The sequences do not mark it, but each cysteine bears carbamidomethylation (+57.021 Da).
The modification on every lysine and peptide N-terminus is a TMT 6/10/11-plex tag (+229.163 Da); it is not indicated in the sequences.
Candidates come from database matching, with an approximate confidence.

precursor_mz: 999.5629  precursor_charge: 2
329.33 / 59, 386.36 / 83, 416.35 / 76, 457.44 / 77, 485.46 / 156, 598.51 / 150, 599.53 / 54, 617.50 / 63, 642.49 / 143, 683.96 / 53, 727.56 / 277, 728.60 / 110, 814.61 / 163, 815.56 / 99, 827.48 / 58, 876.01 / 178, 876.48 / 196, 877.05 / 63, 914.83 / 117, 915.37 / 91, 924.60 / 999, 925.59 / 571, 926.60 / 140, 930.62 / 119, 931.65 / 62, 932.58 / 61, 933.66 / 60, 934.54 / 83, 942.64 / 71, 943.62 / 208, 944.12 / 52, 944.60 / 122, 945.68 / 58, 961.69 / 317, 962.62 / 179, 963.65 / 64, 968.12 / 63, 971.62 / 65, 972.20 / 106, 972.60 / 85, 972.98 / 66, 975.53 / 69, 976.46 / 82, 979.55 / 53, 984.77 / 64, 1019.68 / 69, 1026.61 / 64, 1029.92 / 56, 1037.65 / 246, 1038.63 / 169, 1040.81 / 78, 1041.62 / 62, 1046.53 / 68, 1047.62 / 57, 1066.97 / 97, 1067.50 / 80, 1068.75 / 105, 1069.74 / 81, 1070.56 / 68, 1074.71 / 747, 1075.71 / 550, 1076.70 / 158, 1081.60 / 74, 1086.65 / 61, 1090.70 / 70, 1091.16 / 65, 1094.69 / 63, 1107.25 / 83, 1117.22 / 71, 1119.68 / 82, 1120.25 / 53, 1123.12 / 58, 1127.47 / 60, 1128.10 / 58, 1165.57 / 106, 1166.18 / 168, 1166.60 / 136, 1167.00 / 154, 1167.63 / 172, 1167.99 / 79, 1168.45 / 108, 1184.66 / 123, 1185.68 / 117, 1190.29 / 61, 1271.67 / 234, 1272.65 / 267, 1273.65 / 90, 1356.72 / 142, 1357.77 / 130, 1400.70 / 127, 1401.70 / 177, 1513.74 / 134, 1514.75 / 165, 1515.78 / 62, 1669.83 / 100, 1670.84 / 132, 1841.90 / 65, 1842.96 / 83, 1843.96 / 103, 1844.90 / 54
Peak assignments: 416.35 (y4) | 642.49 (y6 +PE) | 827.48 (y8 +GQ) | 924.60 (y9 +P) | 1037.65 (y10 +L) | 1184.66 (y11 +F) | 1271.67 (y12 +S) | 1400.70 (y13 +E) | 329.33 (b1 +V) | 386.36 (b2 +G) | 485.46 (b3 +V) | 598.51 (b4 +L) | 727.56 (b5 +E) | 814.61 (b6 +S) | 961.69 (b7 +F) | 1074.71 (b8 +L) | 1356.72 (b11 +PGQ) | 1019.68 (y10-H2O) | 943.62 (b7-H2O) | 457.44 (a3) | 599.53 (b4 isotope) | 728.60 (b5 isotope) | 815.56 (b6 isotope) | 925.59 (y9 isotope) | 962.62 (b7 isotope) | 1038.63 (y10 isotope) | 1075.71 (b8 isotope) | 1357.77 (b11 isotope)
Match: VGVLESFLPGQPEAVAR
Certainty: 0.99
Next best: none close
Modified residues: only the fixed ones
Bonds covered: 11 of 16
Order not shown by the fragments: G10-Q11, P12-E13, A14-R17

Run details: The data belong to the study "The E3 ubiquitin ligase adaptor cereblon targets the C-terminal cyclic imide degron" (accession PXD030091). Species listed for the study: Homo sapiens and Bos taurus. The sample: material: eye lens; extract: tryptic peptides, high-pH reversed-phase fraction; fraction: 4. Digestion of the proteins employed trypsin. The instrument was Orbitrap Fusion Lumos, and the fragmentation method was CID. Fragment m/z values are accurate only to about 0.5.